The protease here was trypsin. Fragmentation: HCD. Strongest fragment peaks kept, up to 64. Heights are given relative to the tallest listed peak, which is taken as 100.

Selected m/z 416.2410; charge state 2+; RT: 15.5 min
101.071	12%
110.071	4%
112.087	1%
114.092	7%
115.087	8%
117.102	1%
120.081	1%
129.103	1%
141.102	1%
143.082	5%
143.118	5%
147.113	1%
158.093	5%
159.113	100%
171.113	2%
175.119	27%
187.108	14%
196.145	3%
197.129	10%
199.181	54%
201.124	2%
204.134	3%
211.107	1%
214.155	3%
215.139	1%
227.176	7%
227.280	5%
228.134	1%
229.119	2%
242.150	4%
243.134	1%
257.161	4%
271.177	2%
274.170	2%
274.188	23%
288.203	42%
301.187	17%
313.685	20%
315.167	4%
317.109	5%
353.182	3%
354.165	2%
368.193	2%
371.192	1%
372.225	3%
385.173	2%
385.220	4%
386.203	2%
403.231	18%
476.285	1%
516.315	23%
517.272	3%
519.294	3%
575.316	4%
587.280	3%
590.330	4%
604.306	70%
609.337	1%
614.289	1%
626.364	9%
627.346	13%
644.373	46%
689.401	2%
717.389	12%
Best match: AAVAFAPGK
Confidence: 90%
Modified residues: none; Formula: C39H62N10O10; Calculated mass: 830.4650 Da; Mass error: +2.9 ppm; Intensity explained: 11%; Bonds covered: 7 of 8; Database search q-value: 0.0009
Explained peaks:
a2	115.087
Imm-F	120.081
y1-H2O	129.103
b2	143.082
y1	147.113
y2-NH3	187.108
y2	204.134
a3	214.155
b3	242.150
y3	301.187
y4	372.225
y5	519.294
y6	590.330
y7	689.401
Probable co-eluting peptide: SVQIEVR (2+, m/z 415.74): y1 175.119, y2 274.188, b3 315.167, y3 403.231, y4 516.315, y5 644.373